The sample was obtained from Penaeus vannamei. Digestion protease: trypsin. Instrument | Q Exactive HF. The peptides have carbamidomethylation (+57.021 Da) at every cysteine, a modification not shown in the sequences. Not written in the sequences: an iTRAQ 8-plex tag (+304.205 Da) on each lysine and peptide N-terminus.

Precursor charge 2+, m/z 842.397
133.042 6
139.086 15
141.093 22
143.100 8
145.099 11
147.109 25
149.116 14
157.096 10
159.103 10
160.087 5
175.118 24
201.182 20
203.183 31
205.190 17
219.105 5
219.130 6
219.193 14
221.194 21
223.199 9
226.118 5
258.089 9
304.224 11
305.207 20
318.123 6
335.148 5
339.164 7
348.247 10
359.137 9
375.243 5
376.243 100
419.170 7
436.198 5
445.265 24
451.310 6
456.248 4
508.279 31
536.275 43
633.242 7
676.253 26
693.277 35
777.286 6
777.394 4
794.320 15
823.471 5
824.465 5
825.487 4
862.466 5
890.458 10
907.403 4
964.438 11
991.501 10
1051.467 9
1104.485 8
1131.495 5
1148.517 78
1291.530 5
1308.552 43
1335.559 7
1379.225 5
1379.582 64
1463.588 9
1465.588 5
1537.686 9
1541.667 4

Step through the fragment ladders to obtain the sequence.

From precursor m/z 842.397 and charge 2+, the neutral mass comes to 1682.779 Da.

y-ion ladder, read starting at the C-terminus, from H2O plus a proton (19.018):
y1 175.118: +156.100 = R
y2 335.148: +160.030 = C(+57.02)
y3 436.198: +101.050 = T
y5 693.277: +257.079 = a gap (could be C(+57.02) + P, in either order)
y6 794.320: +101.043 = T
y7 907.403: +113.083 = L/I
y8 964.438: +57.035 = G
y9 1051.467: +87.029 = S
y10 1148.517: +97.050 = P
y11 1308.552: +160.035 = C(+57.02)
Intact peptide (MH+) less the final y ion: 375.23 = A with the terminal +304.21

b ions, from the N-terminus, starting at a proton (1.007):
b1 376.243: +375.236 = A with the terminal +304.21
b2 536.275: +160.032 = C(+57.02)
b ion 777.394: +241.119 = a stretch that the mass alone does not identify
b ion 890.458: +113.064 = L/I
b ion 991.501: +101.043 = T

Sequence with mass gaps: ACPSGLT<257.079>TCR. Any L could be I.

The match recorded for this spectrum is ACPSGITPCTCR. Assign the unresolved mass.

PC[+57.0215] weighs 257.083, for the gap of 257.079.
Its calculated mass is 1682.785 Da, and the precursor gives 1682.779.

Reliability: 0.99
Interpreted peaks:
y1 175.118
y2 335.148
y3 436.198
y5 693.277
y6 794.320
y7 907.403
y8 964.438
y9 1051.467
y10 1148.517
y11 1308.552
b1 376.243
b2 536.275
b5 777.394
b6 890.458
b7 991.501
y2-17 318.123
y3-17 419.170
y5-17 676.253
y6-17 777.286
y10-17 1131.495
y11-17 1291.530
a1 348.247
a2 508.279
a6 862.466
int CP 258.089
int TPC 359.137
imm(C(cam)) 133.042